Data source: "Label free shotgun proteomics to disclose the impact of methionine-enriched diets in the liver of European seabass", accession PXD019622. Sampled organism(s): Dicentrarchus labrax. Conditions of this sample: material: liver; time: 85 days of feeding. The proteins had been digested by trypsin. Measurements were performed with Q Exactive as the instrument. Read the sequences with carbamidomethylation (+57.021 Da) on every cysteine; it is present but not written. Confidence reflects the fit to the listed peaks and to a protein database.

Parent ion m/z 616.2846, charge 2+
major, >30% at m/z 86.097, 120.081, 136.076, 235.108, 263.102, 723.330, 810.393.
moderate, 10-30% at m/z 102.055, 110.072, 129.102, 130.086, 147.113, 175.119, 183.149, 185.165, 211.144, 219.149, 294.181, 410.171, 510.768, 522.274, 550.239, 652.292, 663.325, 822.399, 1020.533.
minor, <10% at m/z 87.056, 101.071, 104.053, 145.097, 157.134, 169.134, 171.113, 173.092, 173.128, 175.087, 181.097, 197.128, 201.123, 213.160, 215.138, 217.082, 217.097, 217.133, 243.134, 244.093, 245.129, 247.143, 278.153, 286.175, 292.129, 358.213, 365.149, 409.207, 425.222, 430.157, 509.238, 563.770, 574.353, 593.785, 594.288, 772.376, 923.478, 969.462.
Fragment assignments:
147.113: y1
294.181: y2
409.207: y3
652.292: y6
723.330: y7
822.399: y8
969.462: y9
263.102: b2
410.171: b3
509.238: b4
129.102: y1-H2O
130.086: y1-NH3
235.108: a2
244.093: int. GGE
102.055: imm(E)
120.081: imm(F)
Putative peptide: DFFVAGGEDFK, confident, 99%
Error: -0.9 ppm | Share of listed intensity explained: 43% | Backbone bonds with an ion: 7 of 10 | Neutral mass: 1230.555 Da | Order not fixed by the main ion series: D1-F2, G6-E8